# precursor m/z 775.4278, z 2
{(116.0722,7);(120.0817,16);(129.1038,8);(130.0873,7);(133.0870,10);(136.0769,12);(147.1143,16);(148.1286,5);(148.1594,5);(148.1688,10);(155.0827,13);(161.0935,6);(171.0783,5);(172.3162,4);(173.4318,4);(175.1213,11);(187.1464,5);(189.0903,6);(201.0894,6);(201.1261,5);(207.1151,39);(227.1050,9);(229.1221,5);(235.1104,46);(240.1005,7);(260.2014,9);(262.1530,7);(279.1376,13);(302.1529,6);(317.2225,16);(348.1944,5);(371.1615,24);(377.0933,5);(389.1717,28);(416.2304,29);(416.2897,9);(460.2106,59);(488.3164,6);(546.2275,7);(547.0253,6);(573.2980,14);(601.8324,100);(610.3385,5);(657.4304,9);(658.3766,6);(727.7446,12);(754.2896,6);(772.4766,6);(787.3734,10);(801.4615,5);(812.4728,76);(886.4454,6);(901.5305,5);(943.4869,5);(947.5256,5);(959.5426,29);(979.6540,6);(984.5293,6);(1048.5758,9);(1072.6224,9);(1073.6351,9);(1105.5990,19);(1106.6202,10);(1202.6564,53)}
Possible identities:
1. SFIPGFEDQLVGLK (near certain, 99%)
Modifications: none | Share of listed intensity explained: 42% | Backbone bonds with an ion: 10 of 13 | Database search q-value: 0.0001 | Order taken from the database: S1-F2, F6-E7, Q9-L10
Fragment matches:
{(116.0722,7) [unassigned];(120.0817,16) [imm F];(129.1038,8) [y1-H2O+];(130.0873,7) [y1-NH3+];(133.0870,10) [unassigned];(136.0769,12) [unassigned];(147.1143,16) [y1+];(148.1286,5) [unassigned];(148.1594,5) [unassigned];(148.1688,10) [unassigned];(155.0827,13) [unassigned];(161.0935,6) [unassigned];(171.0783,5) [unassigned];(172.3162,4) [unassigned];(173.4318,4) [unassigned];(175.1213,11) [unassigned];(187.1464,5) [unassigned];(189.0903,6) [unassigned];(201.0894,6) [unassigned];(201.1261,5) [unassigned];(207.1151,39) [a2+];(227.1050,9) [unassigned];(229.1221,5) [unassigned];(235.1104,46) [b2+];(240.1005,7) [unassigned];(260.2014,9) [y2+];(262.1530,7) [unassigned];(279.1376,13) [unassigned];(302.1529,6) [PGF internal];(317.2225,16) [y3+];(348.1944,5) [b3+];(371.1615,24) [unassigned];(377.0933,5) [unassigned];(389.1717,28) [unassigned];(416.2304,29) [unassigned];(416.2897,9) [y4+];(460.2106,59) [unassigned];(488.3164,6) [unassigned];(546.2275,7) [PGFED internal];(547.0253,6) [unassigned];(573.2980,14) [unassigned];(601.8324,100) [y11++];(610.3385,5) [unassigned];(657.4304,9) [y6+];(658.3766,6) [y12++];(727.7446,12) [unassigned];(754.2896,6) [unassigned];(772.4766,6) [y7+];(787.3734,10) [unassigned];(801.4615,5) [unassigned];(812.4728,76) [unassigned];(886.4454,6) [unassigned];(901.5305,5) [unassigned];(943.4869,5) [unassigned];(947.5256,5) [unassigned];(959.5426,29) [unassigned];(979.6540,6) [unassigned];(984.5293,6) [unassigned];(1048.5758,9) [y9+];(1072.6224,9) [unassigned];(1073.6351,9) [unassigned];(1105.5990,19) [y10+];(1106.6202,10) [unassigned];(1202.6564,53) [y11+]}

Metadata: Digestion protease: trypsin. Tandem mass spectra were obtained on Orbitrap Fusion by means of HCD fragmentation.